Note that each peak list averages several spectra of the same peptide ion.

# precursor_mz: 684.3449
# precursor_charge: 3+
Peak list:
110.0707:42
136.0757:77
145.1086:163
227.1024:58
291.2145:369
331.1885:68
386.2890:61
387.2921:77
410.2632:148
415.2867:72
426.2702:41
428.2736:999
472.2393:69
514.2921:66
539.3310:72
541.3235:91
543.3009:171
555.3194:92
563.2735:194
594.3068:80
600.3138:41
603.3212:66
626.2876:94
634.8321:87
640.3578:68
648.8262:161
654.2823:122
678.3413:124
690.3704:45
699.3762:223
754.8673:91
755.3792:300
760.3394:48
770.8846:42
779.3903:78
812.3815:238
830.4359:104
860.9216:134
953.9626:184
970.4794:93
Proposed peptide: (+144.10)-WYC(+57.02)PIC(+57.02)K(+144.10)PDDHK(+144.10), 99%
PTMs: an iTRAQ 4-plex tag on the N-terminus, carbamidomethylation on C3, carbamidomethylation on C6, an iTRAQ 4-plex tag on K7 and an iTRAQ 4-plex tag on K12 | Elemental formula: C84[13C]9H139N22[15N]3O23S2 | Theoretical neutral mass: 2050.0130 Da | Bonds covered: 9 of 11
Fragment annotation:
m/z 110.0707: immonium H
m/z 136.0757: immonium Y
m/z 145.1086: intact tag
m/z 291.2145: y1
m/z 331.1885: b1
m/z 410.2632: y2-H2O
m/z 428.2736: y2
m/z 514.2921: y6++
m/z 543.3009: y3
m/z 594.3068: y7++
m/z 600.3138: internal K(+144.10)PDD
m/z 626.2876: a3
m/z 648.8262: b7++
m/z 654.2823: b3
m/z 678.3413: p-H2O+++
m/z 690.3704: y9-H2O++
m/z 699.3762: y9++
m/z 754.8673: b9++
m/z 755.3792: y5
m/z 770.8846: y10-NH3++
m/z 779.3903: y10++
m/z 812.3815: b10++
m/z 860.9216: y11++

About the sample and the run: The sample was taken from Plasmodium falciparum. Fragmentation by HCD.